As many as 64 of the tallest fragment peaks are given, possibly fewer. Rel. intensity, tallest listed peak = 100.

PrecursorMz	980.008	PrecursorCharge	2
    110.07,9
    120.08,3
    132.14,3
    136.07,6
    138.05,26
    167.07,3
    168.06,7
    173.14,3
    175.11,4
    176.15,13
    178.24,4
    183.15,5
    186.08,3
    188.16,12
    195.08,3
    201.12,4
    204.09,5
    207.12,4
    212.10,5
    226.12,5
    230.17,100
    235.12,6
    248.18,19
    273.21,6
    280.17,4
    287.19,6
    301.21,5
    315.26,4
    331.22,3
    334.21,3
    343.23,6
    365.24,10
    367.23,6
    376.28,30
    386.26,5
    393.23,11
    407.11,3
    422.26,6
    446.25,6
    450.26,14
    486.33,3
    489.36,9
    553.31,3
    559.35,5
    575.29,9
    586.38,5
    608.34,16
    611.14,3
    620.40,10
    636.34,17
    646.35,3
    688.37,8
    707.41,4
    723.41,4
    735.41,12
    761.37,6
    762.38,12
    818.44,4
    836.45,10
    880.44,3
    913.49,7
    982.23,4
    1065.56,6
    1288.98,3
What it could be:
* [TMT6plex]-YGWVTVEC[Carbamidomethyl]DMLK[TMT6plex], almost certain, 99%
Molecular formula: C83[13C]8H141N17[15N]2O24S2
Share of listed intensity explained: 47%
Protein match: Zinc finger C3HC-type protein 1 (ZC3HC1, Q86WB0)
Location: 105-116
Species: Homo sapiens
Residues whose order the peaks leave open: V6-D9
Peak annotations: 230.17 -> intact tag | 365.24 -> a1 | 376.28 -> y1 | 393.23 -> b1 | 407.11 -> internal C[Carbamidomethyl]DM | 422.26 -> a2 | 450.26 -> b2 | 489.36 -> y2 | 608.34 -> a3 | 620.40 -> y3 | 636.34 -> b3 | 707.41 -> a4 | 735.41 -> b4 | 818.44 -> b5-H2O | 836.45 -> b5

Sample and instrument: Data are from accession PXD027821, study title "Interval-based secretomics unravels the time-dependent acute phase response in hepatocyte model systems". Material from Homo sapiens was analysed. Experimental condition: material: secretome (cell culture supernatant). Protease: trypsin. The peptides were measured on Q Exactive.